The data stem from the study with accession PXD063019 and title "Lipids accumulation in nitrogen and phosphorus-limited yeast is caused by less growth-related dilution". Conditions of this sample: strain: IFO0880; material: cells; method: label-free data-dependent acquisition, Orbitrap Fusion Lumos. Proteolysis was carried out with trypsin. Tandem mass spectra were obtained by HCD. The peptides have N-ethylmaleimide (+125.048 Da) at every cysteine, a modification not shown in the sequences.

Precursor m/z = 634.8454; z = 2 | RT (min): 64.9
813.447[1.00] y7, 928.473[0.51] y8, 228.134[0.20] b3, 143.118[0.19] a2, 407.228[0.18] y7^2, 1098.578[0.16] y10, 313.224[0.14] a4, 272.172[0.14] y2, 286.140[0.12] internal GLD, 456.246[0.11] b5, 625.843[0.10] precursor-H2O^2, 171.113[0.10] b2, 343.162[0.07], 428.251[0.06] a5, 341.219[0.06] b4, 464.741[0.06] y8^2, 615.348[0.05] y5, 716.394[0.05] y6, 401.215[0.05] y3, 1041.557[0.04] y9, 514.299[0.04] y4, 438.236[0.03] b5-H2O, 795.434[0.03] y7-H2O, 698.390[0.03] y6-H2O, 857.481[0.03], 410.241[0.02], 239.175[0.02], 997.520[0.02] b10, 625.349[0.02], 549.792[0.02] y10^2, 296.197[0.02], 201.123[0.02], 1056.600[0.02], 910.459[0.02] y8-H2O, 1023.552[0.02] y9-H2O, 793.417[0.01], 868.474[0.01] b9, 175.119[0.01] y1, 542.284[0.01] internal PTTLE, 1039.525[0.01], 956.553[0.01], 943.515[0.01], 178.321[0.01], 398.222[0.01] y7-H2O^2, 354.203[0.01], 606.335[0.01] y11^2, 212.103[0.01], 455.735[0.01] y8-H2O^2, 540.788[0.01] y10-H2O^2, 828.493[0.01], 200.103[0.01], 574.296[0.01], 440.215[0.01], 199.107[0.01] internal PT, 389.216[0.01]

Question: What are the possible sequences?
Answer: GLGLDPTTLEPR (prob. 99%)

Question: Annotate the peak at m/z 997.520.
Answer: The identity of the m/z 997.520 peak is b10: the first 10 residues (GLGLDPTTLE), charge 1+.

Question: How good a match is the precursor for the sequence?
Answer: That is an error of -0.8 ppm, since the calculated m/z is 634.8459.

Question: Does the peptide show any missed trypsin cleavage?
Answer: It has none.